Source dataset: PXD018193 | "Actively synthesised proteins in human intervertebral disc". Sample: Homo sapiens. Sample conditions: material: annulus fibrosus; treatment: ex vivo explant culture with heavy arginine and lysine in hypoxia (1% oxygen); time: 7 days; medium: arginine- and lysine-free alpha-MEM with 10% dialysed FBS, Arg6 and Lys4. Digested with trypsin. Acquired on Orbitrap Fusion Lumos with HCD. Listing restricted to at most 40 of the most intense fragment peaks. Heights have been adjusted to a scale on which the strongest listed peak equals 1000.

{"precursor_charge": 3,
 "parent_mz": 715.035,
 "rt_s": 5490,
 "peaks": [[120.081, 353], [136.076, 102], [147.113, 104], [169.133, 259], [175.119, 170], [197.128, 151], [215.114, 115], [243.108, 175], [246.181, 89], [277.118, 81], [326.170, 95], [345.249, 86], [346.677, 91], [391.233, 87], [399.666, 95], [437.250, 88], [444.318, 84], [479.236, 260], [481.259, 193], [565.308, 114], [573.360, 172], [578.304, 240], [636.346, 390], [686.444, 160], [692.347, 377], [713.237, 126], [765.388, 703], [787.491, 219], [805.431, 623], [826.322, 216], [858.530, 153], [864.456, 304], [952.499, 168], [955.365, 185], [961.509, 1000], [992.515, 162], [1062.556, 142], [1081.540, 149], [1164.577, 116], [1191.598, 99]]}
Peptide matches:
* (cam)-NAVHVNLFETPVEAQYVR (70%)
Fragment ions: 120.081 -> immonium F; 136.076 -> immonium Y; 169.133 -> internal PV-28; 175.119 -> y1; 197.128 -> internal PV; 215.114 -> a2; 243.108 -> b2; 277.118 -> internal FE; 326.170 -> internal PVE; 346.677 -> b6^2; 437.250 -> y3; 479.236 -> b4; 481.259 -> y8^2; 565.308 -> y4; 578.304 -> b5; 636.346 -> y5; 692.347 -> b6; 765.388 -> y6; 805.431 -> b7; 864.456 -> y7; 952.499 -> b8; 961.509 -> y8; 1062.556 -> y9; 1081.540 -> b9; 1164.577 -> b10-18; 1191.598 -> y10